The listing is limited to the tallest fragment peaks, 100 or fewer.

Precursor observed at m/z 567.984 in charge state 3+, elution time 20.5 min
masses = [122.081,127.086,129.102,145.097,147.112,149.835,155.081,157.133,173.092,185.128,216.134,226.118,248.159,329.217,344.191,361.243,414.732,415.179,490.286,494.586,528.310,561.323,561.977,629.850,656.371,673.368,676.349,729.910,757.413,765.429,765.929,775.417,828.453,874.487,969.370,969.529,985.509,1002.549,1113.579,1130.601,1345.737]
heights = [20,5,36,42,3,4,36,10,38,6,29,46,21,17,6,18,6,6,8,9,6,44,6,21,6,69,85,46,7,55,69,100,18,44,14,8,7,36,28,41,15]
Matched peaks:
m/z 129.102: y1-H2O
m/z 145.097: a2
m/z 147.112: y1
m/z 155.081: b2-H2O
m/z 157.133: AI-CO internal
m/z 173.092: b2
m/z 185.128: AI internal
m/z 216.134: a3
m/z 226.118: b3-H2O
m/z 248.159: y2
m/z 329.217: ISK internal
m/z 344.191: SKQ internal
m/z 361.243: y3
m/z 414.732: b8^2
m/z 415.179: VDAE internal
m/z 490.286: y4
m/z 561.323: y5
m/z 561.977: p-H2O^3
m/z 629.850: y11^2
m/z 673.368: y12^2
m/z 676.349: y6
m/z 729.910: y13^2
m/z 757.413: y7-H2O
m/z 765.429: y14^2
m/z 765.929: y14^2 isotope
m/z 775.417: y7
m/z 828.453: b8
m/z 874.487: y8
m/z 985.509: y9-NH3
m/z 1002.549: y9
m/z 1113.579: y10-NH3
m/z 1130.601: y10
m/z 1345.737: y12
Candidate: ATAISKQQVVDAELTK - 0.99
Formula: C73H128N20O26; Share of listed intensity explained: 93%; Bond coverage: 14 of 15; Source protein: Ribosomal protein L7 (SS50377_17199, V6LF62); Protein positions: 22-37; Precursor neutral mass: 1700.930 Da; Order not fixed by the main ion series: A1-T2

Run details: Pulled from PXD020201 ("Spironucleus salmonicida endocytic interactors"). The sample was obtained from Spironucleus salmonicida. Experimental condition: extract: native anti-HA co-immunoprecipitation eluate. Proteolytic enzyme: trypsin. Mass spectrometer: Orbitrap Fusion Lumos.